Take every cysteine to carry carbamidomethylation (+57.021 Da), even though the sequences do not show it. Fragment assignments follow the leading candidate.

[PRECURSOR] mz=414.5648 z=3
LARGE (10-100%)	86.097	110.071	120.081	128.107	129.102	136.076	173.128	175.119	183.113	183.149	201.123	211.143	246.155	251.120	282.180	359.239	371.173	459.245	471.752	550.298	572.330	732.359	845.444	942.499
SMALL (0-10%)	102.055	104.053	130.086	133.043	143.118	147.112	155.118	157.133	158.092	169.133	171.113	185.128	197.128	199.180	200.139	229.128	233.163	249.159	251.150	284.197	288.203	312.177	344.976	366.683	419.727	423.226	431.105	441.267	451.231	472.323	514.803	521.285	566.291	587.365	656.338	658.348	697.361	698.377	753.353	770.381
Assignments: imm L/I 86.097 | imm H 110.071 | imm F 120.081 | imm C(cam) 133.043 | y1-NH3 158.092 | int. VP-CO 169.133 | a2 173.128 | y1 175.119 | b2-H2O 183.113 | int. PL-CO 183.149 | int. VP 197.128 | b2 201.123 | int. PL 211.143 | b3-H2O 282.180 | y2 312.177 | y5^2 366.683 | int. PLC 371.173 | y6^2 423.226 | y3 459.245 | y7^2 471.752 | y8^2 521.285 | y4 572.330 | y5 732.359 | y6 845.444 | y7 942.499
Candidate peptides:
* VTVPLCIFHR: firm
Calculated mass: 1240.6750 Da | Error: -2.0 ppm | Intensity explained: 67% | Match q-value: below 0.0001 | Precursor neutral mass: 1240.673 Da | Residues whose order the peaks leave open: V1-T2

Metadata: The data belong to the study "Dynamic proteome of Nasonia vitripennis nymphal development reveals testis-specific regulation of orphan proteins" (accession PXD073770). The origin of the sample is Nasonia vitripennis. Peptides were produced with trypsin as the protease. Source instrument: Q Exactive HF.